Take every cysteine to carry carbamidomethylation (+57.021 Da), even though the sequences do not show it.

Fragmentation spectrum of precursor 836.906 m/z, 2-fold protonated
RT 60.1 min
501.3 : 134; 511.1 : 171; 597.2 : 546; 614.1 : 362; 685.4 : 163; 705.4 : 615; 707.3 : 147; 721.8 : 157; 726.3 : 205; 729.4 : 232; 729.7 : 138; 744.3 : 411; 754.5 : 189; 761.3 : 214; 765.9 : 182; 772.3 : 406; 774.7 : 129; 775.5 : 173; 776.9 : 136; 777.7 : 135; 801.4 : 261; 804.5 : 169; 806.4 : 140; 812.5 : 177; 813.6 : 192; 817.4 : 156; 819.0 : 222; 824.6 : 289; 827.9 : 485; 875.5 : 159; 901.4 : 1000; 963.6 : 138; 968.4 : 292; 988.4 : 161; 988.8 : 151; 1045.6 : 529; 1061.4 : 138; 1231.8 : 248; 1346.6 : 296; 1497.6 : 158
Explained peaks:
705.4: y7+
804.5: y8+
901.4: y9+
988.4: y10+
1045.6: y11+
1231.8: y13+
1346.6: y14+
765.9: y16++
801.4: y17++
685.4: b8+
772.3: b9+
968.4: b11+
754.5: b9-H2O+
827.9: precursor-H2O++
ID: AALADGEGSPVTSDGGIR
Match confidence: 0.99
Runners-up: none found
Matched intensity: 49%
Cleavages seen: 9 of 17
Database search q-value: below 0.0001
Measured neutral mass: 1671.797 Da

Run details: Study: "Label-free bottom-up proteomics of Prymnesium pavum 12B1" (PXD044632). The specimen is from Prymnesium parvum. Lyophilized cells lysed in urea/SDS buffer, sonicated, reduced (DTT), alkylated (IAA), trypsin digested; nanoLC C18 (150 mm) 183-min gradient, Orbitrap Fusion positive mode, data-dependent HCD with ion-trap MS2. Sample details: strain: 12B1; material: lyophilized cell pellet; extract: tryptic peptides (urea/SDS lysate). Proteins were subjected to digestion with trypsin. MS2 spectra: CID, acquired on Orbitrap Fusion. Fragment masses are of low resolution, good to about 0.5 m/z.